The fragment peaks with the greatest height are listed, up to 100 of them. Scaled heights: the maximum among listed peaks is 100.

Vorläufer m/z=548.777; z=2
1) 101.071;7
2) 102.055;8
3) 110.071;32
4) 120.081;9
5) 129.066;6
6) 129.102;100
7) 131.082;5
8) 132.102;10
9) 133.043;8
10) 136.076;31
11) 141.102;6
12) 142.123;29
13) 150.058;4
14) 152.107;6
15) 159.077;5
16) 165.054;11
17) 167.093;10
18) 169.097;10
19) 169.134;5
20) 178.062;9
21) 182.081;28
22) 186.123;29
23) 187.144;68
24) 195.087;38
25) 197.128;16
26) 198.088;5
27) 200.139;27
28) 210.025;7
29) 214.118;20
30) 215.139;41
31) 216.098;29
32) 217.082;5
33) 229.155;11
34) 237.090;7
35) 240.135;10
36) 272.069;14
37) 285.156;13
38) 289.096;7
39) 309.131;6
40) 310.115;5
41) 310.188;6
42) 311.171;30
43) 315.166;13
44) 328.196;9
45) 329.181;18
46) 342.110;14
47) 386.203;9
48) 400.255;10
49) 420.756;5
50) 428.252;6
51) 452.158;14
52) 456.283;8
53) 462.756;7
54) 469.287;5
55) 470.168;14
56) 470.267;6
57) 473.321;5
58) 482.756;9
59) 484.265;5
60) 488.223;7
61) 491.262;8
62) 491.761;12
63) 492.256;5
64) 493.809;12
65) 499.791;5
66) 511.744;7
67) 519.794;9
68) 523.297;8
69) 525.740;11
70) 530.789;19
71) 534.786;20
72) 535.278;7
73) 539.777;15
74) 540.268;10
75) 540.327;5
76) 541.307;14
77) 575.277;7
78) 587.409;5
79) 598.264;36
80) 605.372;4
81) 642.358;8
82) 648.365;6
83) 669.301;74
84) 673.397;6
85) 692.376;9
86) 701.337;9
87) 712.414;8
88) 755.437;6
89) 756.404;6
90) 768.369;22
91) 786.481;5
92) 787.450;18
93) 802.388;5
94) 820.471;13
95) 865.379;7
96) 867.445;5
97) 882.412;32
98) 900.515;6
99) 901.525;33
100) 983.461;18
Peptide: ITNVAKQC(cam)Y, probability 0.99
Intensity explained: 39% | Cleavages seen: 8 of 8 | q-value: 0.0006 | Source protein: Cytoplasmic dynein 1 heavy chain 1 (DYNC1H1, Q14204) | Position in protein: 213-221 | Protein's organism: Homo sapiens | Neutral mass: 1095.539 Da | Residues the ladder does not order: none
Peak labels:
101.071  imm. Q
133.043  imm. C(cam)
136.076  imm. Y
182.081  y1
187.144  a2
197.128  b2-H2O
215.139  b2
285.156  internal-NVA
311.171  b3-H2O
315.166  internal-TNV
328.196  internal-AKQ
329.181  b3
342.110  y2
386.203  internal-TNVA
400.255  a4
428.252  b4
452.158  y3-H2O
470.168  y3
598.264  y4
669.301  y5
755.437  b7
768.369  y6
865.379  y7-NH3
882.412  y7
983.461  y8

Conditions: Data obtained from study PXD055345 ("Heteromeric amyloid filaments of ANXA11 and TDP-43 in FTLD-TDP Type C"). The sample was sourced from Homo sapiens. Experimental condition: material: prefrontal cortex, sarkosyl-insoluble filament extract; clinical group: FTLD-TDP type C; extract: sarkosyl-insoluble, chymotrypsin digest; fraction: 2. Proteins were proteolysed with chymotrypsin. Run on Q Exactive Plus, fragmented with HCD.